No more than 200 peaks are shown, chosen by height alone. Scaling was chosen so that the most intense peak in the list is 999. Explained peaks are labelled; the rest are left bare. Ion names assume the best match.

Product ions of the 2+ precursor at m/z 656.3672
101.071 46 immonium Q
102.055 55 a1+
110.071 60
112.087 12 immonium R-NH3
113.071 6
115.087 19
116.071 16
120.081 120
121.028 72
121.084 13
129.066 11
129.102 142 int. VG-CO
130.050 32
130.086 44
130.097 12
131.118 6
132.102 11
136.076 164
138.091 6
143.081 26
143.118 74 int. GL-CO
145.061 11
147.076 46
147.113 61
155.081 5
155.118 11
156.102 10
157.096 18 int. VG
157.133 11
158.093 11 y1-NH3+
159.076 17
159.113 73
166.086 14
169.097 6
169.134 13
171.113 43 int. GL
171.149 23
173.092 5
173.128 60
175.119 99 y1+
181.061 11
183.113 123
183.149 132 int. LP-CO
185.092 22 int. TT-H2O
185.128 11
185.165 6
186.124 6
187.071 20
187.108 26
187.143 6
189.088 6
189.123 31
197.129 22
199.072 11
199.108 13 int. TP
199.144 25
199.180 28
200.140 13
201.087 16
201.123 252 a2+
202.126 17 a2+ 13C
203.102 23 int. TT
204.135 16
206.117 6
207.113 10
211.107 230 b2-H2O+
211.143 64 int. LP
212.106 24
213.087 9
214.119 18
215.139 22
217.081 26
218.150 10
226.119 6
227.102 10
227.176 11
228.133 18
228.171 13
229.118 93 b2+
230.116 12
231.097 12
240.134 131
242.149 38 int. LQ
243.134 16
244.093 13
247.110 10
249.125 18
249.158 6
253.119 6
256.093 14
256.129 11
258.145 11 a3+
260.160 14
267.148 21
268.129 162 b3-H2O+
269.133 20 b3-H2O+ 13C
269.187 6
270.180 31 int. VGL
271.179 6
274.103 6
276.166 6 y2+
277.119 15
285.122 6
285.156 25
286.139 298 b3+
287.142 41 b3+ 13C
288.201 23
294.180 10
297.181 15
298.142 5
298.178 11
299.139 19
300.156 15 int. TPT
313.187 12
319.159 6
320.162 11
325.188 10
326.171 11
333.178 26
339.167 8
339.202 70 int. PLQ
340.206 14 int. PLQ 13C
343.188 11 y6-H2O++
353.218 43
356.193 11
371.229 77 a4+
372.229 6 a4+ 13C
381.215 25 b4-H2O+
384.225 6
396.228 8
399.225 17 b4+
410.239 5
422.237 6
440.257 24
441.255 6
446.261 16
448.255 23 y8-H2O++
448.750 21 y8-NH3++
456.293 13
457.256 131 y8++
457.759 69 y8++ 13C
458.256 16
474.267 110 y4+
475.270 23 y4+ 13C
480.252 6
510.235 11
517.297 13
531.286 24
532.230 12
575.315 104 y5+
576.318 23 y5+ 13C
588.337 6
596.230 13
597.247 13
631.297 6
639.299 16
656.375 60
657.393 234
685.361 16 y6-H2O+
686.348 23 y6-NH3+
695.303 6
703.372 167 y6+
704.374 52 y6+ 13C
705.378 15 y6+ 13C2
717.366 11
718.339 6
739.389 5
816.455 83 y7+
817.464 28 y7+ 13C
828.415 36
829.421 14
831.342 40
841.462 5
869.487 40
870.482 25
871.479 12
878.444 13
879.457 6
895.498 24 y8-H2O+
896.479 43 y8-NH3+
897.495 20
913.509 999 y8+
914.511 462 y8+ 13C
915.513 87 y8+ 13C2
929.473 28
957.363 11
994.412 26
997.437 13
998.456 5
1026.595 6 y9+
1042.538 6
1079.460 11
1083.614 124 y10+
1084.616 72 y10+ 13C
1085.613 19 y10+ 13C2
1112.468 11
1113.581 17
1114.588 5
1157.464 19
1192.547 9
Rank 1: EVGLPLQTPTTR [confident]
Molecular formula: C57H98N16O19
Monoisotopic mass: 1310.7194 Da
Mass error: +0.3 ppm
Bond coverage: 9 of 11
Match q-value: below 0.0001
Protein match: Protein mahjong (mahj, Q9W2F2)
Position in protein: 939-950
Species: Drosophila melanogaster
Measured neutral mass: 1310.720 Da
Residues the ladder does not order: E1-V2, P9-T10

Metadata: The specimen is from Drosophila melanogaster. Proteins were cut into peptides with trypsin. The instrument was Q Exactive, and the fragmentation method was HCD.